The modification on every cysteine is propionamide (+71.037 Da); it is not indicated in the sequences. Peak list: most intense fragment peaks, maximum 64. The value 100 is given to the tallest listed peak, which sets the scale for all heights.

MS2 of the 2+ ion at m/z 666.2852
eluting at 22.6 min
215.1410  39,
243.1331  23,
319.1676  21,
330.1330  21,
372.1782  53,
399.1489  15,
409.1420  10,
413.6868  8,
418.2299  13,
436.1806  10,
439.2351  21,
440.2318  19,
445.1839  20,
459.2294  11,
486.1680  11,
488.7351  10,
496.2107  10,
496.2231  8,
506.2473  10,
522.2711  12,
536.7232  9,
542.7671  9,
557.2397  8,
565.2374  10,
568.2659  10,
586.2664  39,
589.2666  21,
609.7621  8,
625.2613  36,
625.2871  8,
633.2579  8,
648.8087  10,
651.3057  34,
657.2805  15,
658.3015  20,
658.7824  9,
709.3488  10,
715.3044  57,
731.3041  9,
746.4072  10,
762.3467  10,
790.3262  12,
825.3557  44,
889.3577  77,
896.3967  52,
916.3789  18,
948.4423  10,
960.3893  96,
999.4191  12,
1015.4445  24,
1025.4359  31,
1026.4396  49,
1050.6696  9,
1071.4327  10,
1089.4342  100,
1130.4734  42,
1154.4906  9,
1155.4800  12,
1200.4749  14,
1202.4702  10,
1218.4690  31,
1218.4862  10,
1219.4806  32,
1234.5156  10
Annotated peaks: y3 +YTR at 439.2351; y4 +M[Oxidation] at 586.2664; y5 +E at 715.3044; y6 +C at 889.3577; y6++ at 445.1839; y7 +A at 960.3893; y8 +E at 1089.4342; y9 +E at 1218.4690; b2 +IE at 243.1331; b3 +E at 372.1782; y4-CH4SO at 522.2711; y4-H2O at 568.2659; y5-CH4SO at 651.3057; y6-CH4SO at 825.3557; y6-H2O++ at 436.1806; y7-CH4SO at 896.3967; y8-CH4SO at 1025.4359; y8-H2O at 1071.4327; y9-H2O at 1200.4749; a2 at 215.1410; precursor-H2O++ at 657.2805; y9 isotope at 1219.4806
Hits:
1. IEEACEM[Oxidation]YTR [almost certain]
Modifications: oxidation on M7
Calculated monoisotopic mass: 1330.5533 Da
Error: +1.9 ppm
From protein: Beta-soluble NSF attachment protein (NAPB, Q9H115)
Observed mass: 1330.556 Da

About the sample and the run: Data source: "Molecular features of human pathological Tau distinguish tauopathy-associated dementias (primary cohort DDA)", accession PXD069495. The sample was obtained from Homo sapiens. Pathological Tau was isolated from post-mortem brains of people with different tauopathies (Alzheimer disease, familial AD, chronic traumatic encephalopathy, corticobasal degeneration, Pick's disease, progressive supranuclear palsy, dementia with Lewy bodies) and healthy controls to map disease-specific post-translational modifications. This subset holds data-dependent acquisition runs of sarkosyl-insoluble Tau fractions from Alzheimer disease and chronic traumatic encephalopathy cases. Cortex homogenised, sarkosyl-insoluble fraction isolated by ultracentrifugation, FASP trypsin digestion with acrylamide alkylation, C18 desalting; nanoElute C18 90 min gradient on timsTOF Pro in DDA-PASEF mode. Conditions of this sample: material: cerebral cortex; clinical group: chronic traumatic encephalopathy; extract: sarkosyl-insoluble fraction. Proteins were proteolysed with trypsin. The experiment used timsTOF Pro as its mass spectrometer.